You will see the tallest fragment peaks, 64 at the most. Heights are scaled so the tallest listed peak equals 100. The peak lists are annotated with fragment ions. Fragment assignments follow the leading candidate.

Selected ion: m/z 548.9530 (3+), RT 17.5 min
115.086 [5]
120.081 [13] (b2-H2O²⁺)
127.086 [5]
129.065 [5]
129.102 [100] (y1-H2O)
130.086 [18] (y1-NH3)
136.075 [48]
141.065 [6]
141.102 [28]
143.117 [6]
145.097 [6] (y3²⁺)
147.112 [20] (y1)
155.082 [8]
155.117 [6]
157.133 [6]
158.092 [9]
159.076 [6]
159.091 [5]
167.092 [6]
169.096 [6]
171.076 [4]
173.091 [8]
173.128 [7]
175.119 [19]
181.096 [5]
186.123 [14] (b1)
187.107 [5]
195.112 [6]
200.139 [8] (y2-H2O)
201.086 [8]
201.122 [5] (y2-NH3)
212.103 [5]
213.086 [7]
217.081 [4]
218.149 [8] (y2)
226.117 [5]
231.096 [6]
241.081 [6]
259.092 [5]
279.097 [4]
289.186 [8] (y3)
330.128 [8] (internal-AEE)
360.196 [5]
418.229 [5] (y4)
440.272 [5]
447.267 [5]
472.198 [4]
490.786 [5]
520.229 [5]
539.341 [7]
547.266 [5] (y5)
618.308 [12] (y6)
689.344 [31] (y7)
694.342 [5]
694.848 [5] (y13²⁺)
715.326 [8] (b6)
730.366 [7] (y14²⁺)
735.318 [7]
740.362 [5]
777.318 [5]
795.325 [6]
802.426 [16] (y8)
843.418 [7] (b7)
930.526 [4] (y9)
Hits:
* [+57.0215]-KAEEEAKIAAEEAAK [75%]
* K[+57.0215]AEEEAKIAAEEAAK [15%]
Protein's organism: Phaeodactylum tricornutum | Precursor neutral mass: 1643.837 Da

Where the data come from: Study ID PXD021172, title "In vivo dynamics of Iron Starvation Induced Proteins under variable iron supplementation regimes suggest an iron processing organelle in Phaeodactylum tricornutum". This one is from Phaeodactylum tricornutum. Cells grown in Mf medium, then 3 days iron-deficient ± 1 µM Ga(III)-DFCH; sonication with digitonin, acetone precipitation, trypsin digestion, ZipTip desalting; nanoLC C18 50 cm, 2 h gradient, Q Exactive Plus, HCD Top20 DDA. Sample details: material: cells. Proteolytic enzyme: trypsin. The peptides were measured on Q Exactive Plus.